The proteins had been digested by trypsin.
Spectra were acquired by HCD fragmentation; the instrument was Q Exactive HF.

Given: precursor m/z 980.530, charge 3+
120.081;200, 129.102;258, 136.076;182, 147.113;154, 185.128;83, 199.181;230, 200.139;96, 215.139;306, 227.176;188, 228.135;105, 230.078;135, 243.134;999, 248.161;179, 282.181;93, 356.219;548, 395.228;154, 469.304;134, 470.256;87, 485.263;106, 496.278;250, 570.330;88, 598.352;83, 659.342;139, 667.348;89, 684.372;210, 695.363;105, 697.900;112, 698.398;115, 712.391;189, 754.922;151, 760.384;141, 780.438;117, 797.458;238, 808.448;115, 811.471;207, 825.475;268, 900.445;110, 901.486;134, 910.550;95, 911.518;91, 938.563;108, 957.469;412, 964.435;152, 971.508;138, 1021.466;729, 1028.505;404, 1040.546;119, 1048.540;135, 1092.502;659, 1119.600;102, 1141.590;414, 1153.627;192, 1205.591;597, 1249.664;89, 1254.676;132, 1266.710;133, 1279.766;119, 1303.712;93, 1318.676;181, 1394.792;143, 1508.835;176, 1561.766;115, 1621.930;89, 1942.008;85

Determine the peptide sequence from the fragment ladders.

Since the precursor at m/z 980.530 has charge 3+, its neutral mass is 2938.568 Da.

The y series is read from the C-terminus and starts from water plus a proton (19.018):
y1 147.113: +128.095 = K
y2 248.161: +101.048 = T
y3 395.228: +147.067 = F
y4 496.278: +101.050 = T
y5 659.342: +163.064 = Y
y6 760.384: +101.042 = T
y8 964.435: +204.051 = a gap that fits G + M(+15.99) (order open)
y9 1021.466: +57.031 = G
y10 1092.502: +71.036 = A
y11 1205.591: +113.089 = L/I
y12 1318.676: +113.085 = L/I
Delta mass, final y ion to intact peptide (MH+): 1620.90 = a gap (residues unknown)

With a proton (1.007) as the starting point, the b ladder from the N-terminus reads:
b2 243.134: +242.127 = a gap that fits E + L/I, or K + N (order open)
b3 356.219: +113.085 = L/I
b4 469.304: +113.085 = L/I
b5 598.352: +129.048 = E
b6 712.391: +114.039 = N
b7 825.475: +113.084 = L/I
b8 938.563: +113.088 = L/I
b(n) 1279.766: +341.203 = a gap (residues unknown)
b(n) 1394.792: +115.026 = D
b(n) 1508.835: +114.043 = N
b(n) 1621.930: +113.095 = L/I

That gives [242.127 Da]LLENLL[341.203 Da]DNLLLAG[204.051 Da]TYTFTK; these steps do not settle the rest. Any L could be I.

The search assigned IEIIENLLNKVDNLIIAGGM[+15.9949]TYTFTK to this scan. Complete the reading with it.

- IE: calculated 242.127, observed 242.127
- NKV: calculated 341.206, observed 341.203
- GM[+15.9949]: calculated 204.057, observed 204.051
Calculated mass 2938.573 Da; observed 2938.568 Da.

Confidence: 0.99
Interpreted peaks:
mz,ion
243.13,b2
1021.47,y9
1092.50,y10
1205.59,y11
356.22,b3
1141.59,y11-CH4SO
957.47,y9-CH4SO
1028.51,y10-CH4SO
215.14,a2
825.48,b7
129.10,y1-H2O
496.28,y4
199.18,internal II-CO
811.47,b14²⁺
120.08,imm(F)
712.39,b6
227.18,internal II
136.08,imm(Y)
1318.68,y12
248.16,y2
1508.84,b13
147.11,y1
395.23,y3
964.44,y8
754.92,b13²⁺
1394.79,b12
760.38,y6
659.34,y5
230.08,internal DN
469.30,b4
1254.68,y12-CH4SO
1279.77,b11
808.45,b7-NH3
698.40,b12²⁺+i
697.90,b12²⁺
900.45,y8-CH4SO
938.56,b8
485.26,internal EIIE
695.36,b6-NH3
228.14,internal NL
200.14,internal NL-CO
1621.93,b14
185.13,internal IA
598.35,b5